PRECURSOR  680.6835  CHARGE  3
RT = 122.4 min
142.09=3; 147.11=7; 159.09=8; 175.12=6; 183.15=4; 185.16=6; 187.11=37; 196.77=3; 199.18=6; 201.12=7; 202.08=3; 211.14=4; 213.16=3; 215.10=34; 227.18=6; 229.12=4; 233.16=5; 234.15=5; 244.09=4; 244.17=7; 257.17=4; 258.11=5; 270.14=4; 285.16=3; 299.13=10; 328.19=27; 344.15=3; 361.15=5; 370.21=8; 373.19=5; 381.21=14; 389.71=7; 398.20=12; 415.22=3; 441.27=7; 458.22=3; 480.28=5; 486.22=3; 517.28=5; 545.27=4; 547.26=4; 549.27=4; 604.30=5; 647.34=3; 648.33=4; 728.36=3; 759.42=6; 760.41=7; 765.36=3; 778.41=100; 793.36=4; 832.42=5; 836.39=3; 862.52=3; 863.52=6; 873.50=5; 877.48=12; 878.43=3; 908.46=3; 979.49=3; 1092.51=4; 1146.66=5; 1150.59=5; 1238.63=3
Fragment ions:
147.11: y1 +K
234.15: y2 +S
381.21: y3 +F
480.28: y4 +V
778.41: y7 +PSN
389.71: y7++
877.48: y8 +V
1150.59: y10 +C[+57.0215]L
215.10: b2 +DV
328.19: b3 +I
441.27: b4 +L
187.11: a2
185.16: internal-VI-CO
199.18: internal-IL-CO
201.12: internal-LS
202.08: internal-SN
213.16: internal-VI
227.18: internal-IL
299.13: internal-PSN
361.15: internal-SC[+57.0215]L
373.19: internal-C[+57.0215]LV
398.20: internal-VPSN
545.27: internal-PSNVF
Top candidate: DVILSSSTSC[+57.0215]LVPSNVFSK
Match confidence: 0.99
Formula: C88H146N22O31S; Theoretical neutral mass: 2039.0245 Da; Precursor error: +2.0 ppm; Backbone bonds with an ion: 10 of 18; Protein's organism: Dicentrarchus labrax

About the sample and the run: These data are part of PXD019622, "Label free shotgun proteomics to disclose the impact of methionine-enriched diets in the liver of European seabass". The biological source of the sample is Dicentrarchus labrax. Peptides were produced with trypsin as the protease. Measurements were performed with Q Exactive as the instrument.